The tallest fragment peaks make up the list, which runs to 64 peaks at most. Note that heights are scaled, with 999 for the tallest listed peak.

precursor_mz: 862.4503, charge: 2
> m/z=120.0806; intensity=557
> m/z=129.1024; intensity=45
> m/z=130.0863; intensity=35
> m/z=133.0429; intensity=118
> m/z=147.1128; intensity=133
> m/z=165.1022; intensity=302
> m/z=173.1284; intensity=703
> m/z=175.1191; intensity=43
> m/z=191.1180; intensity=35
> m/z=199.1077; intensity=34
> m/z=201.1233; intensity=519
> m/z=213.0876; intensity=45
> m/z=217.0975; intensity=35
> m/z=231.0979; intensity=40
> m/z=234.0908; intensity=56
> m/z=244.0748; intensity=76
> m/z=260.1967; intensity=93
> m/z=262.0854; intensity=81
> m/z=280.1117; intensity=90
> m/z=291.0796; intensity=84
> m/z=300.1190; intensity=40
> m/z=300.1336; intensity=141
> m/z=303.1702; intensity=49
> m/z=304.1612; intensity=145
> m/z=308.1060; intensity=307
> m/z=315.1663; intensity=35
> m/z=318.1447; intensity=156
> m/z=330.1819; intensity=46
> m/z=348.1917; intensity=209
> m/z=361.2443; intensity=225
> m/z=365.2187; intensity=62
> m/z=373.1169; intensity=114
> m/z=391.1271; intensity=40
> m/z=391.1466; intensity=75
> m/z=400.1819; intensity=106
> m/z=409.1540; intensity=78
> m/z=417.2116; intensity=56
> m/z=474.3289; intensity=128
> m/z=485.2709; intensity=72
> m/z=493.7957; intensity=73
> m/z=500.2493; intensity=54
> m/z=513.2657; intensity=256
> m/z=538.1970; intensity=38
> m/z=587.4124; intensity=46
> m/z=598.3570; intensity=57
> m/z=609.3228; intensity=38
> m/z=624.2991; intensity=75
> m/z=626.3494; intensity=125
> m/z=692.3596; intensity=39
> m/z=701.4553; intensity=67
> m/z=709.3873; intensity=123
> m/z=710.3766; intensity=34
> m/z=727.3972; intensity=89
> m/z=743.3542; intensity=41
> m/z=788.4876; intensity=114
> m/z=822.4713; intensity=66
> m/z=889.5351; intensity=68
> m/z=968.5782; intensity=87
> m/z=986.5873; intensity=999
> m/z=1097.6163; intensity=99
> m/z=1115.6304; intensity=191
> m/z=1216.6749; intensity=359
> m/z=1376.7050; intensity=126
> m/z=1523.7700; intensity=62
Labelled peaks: y9 986.59, a2 173.13, F immonium 120.08, b2 201.12, y11 1216.67, FC(cam) internal 308.11, PTSNL internal 513.27, y3 361.24, b3 348.19, y10 1115.63, y1 147.11, y4 474.33, y12 1376.71, PTSNLL internal 626.35, C(cam) immonium 133.04, y7 788.49, C(cam)TE-H2O internal 373.12, PTSN internal 400.18, y10-H2O 1097.62, y2 260.20, FC(cam)-CO internal 280.11, y9-H2O 968.58, C(cam)T internal 262.09, FC(cam)T internal 409.15, C(cam)T-H2O internal 244.07, FC(cam)T-H2O internal 391.15, y9(2+) 493.80, y8 889.54, y6 701.46, y13 1523.77, C(cam)T-CO internal 234.09, y5 587.41, b3-H2O 330.18, y1-H2O 129.10, TE-H2O internal 213.09, C(cam)TE internal 391.13, TE internal 231.10, FC(cam)TE internal 538.20, SNL internal 315.17, y1-NH3 130.09, PT internal 199.11
First choice: SIFC(cam)TEPTSNLLTLK (prob. 0.99)
Calculated mass: 1722.8862 Da
Precursor mass error: -0.1 ppm
Bond coverage: 13 of 14
Organism: Homo sapiens
Neutral mass: 1722.886 Da
Stretches of unproven order: S1-I2

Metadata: Sample: Homo sapiens. The sample: clinical group: histologically normal; time: adult; material: testis; extract: basic reversed-phase peptide fractionation; method: basic reversed-phase fractionation, LTQ Orbitrap Elite; fraction: 01. Protease: trypsin. Method used for fragmentation: HCD.